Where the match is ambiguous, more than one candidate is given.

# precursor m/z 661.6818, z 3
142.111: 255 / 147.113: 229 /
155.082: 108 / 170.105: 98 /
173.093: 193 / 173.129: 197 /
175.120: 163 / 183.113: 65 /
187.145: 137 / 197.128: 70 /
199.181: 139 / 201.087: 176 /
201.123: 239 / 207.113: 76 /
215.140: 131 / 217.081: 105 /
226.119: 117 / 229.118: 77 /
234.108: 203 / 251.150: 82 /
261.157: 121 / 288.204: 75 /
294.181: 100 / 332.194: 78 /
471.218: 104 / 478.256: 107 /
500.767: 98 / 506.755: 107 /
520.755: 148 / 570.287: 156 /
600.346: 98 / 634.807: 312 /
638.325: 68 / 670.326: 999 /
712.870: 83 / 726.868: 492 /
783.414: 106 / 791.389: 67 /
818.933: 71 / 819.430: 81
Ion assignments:
y2	234.108
b2	201.123
b8^2	471.218
b9^2	520.755
b10^2	570.287
b11^2	634.807
b12^2	670.326
b13^2	726.868
b14^2	783.414
b15^2	818.933
y2-17	217.081
b2-18	183.113
a2	173.129
internal EA-28	173.093
internal LT-28	187.145
internal LT-18	197.128
internal EA	201.087
internal LT	215.140
internal VE	229.118
b15^2 13C	819.430
Sequence: SLREHM(ox)GNVVEALIALTN [near certain, 99%]
Modifications: oxidation on M6
Elemental formula: C84H143N25O28S
Theoretical neutral mass: 1982.0255 Da
Mass error: -1.0 ppm
Matched intensity: 64%
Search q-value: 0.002
Species: Homo sapiens
Measured neutral mass: 1982.024 Da

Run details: The material is from Homo sapiens. Sample conditions: treatment: vehicle (DMSO); time: 7 h; method: label-free. Cleaved with trypsin. The fragments were produced by HCD.